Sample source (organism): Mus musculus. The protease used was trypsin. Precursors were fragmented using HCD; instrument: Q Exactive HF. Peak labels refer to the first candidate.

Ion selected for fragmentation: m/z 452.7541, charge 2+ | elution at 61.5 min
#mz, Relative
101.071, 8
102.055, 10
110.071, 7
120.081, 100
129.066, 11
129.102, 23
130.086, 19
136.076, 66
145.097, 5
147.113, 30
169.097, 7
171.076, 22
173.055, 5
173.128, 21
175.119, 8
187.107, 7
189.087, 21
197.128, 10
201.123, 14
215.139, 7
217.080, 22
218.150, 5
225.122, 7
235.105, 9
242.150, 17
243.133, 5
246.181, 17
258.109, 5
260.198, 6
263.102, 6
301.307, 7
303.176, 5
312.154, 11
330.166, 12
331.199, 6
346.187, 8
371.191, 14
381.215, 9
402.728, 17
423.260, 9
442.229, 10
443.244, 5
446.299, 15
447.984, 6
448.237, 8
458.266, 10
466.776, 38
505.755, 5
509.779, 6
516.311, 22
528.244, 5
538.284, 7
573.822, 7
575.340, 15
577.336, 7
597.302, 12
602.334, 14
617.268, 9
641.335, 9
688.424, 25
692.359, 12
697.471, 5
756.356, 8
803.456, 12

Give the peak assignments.
102.055 imm E | 129.102 y1-H2O | 130.086 y1-NH3 | 147.113 y1 | 189.087 a2 | 215.139 y4-NH3++ | 217.080 b2 | 246.181 y2 | 312.154 b3-H2O | 330.166 b3 | 446.299 y4 | 575.340 y5 | 688.424 y6 | 803.456 y7

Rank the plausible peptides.
TDLESLVK - high, 99%

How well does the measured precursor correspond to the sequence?
With a calculated m/z of 452.7529, the error comes to +2.6 ppm.

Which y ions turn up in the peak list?
y1, y2, y4, y5, y6 and y7.

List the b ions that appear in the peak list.
b2 and b3.